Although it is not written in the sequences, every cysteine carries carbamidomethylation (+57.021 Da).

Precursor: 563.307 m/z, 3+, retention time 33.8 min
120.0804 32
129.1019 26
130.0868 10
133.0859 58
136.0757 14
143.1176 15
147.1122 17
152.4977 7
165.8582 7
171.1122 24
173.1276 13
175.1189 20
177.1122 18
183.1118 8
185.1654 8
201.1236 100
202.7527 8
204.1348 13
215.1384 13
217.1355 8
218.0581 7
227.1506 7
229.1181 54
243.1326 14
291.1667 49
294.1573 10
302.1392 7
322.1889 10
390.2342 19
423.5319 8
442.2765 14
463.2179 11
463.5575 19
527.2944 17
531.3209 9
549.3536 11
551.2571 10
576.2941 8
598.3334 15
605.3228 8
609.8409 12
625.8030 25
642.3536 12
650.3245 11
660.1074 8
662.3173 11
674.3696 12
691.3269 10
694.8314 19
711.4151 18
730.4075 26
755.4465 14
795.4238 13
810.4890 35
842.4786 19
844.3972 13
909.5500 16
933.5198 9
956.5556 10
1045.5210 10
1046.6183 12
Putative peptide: VELENGHVVLAHVSGK
Assignment confidence: 99%
Modified residues: none | Chemical formula: C74H122N22O23 | Monoisotopic mass: 1686.9053 Da | Share of listed intensity explained: 43% | Backbone bonds with an ion: 11 of 15 | Measured neutral mass: 1686.899 Da | Order not fixed by the main ion series: V1-E2, L3-G6
Fragment matches: 129.1019 (y1-H2O) | 130.0868 (y1-NH3) | 147.1122 (y1) | 201.1236 (a2) | 204.1348 (y2) | 229.1181 (b2) | 291.1667 (y3) | 294.1573 (int. GHV) | 322.1889 (int. LAH) | 390.2342 (y4) | 527.2944 (y5) | 598.3334 (y6) | 711.4151 (y7) | 730.4075 (y14²⁺) | 810.4890 (y8) | 909.5500 (y9) | 1046.6183 (y10)

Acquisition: The digest was prepared with trypsin. Instrument = Q Exactive HF; fragmentation = HCD.